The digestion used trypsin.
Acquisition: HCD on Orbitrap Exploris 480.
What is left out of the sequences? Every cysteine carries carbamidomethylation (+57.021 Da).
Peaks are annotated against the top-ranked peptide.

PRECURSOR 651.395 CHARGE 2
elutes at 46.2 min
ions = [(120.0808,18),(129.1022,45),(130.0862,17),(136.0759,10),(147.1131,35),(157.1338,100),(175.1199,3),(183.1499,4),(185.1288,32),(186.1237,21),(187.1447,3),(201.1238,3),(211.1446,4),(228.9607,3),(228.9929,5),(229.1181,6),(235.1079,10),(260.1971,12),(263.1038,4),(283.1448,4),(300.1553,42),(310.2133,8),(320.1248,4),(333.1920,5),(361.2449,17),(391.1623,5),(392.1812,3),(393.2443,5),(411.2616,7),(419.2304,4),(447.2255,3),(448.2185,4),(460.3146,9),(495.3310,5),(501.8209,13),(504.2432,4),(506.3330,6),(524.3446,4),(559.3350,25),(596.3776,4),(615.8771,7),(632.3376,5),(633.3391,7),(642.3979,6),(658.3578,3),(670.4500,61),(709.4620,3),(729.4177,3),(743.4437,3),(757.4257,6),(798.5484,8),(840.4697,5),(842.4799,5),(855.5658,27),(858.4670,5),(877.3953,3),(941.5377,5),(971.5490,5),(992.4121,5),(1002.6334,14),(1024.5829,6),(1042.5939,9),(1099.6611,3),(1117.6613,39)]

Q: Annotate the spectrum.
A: 147.1131: y1 +K, 460.3146: y4 +ITV, 670.4500: y6 +PI, 798.5484: y7 +K, 855.5658: y8 +G, 1002.6334: y9 +F, 501.8209: y9++, 1117.6613: y10 +D, 559.3350: y10++, 615.8771: y11++ +I, 185.1288: b2 +AI, 300.1553: b3 +D, 447.2255: b4 +F, 504.2432: b5 +G, 632.3376: b6 +K, 842.4799: b8 +PI, 129.1022: y1-H2O, 130.0862: y1-NH3, 1099.6611: y10-H2O, 157.1338: a2, 419.2304: a4, 183.1499: internal PI-CO, 186.1237: internal GK, 201.1238: internal TV, 211.1446: internal PI, 229.1181: internal ID, 235.1079: internal DF-CO, 263.1038: internal DF, 320.1248: internal DFG, 333.1920: internal FGK, 448.2185: internal DFGK, 524.3446: internal PIITV, 120.0808: imm F

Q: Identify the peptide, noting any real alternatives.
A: AIDFGKPIITVK
Certainty: 99%

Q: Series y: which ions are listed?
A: y1, y4, y6, y7, y8, y9, y10 and y11.

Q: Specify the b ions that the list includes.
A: b2, b3, b4, b5, b6 and b8.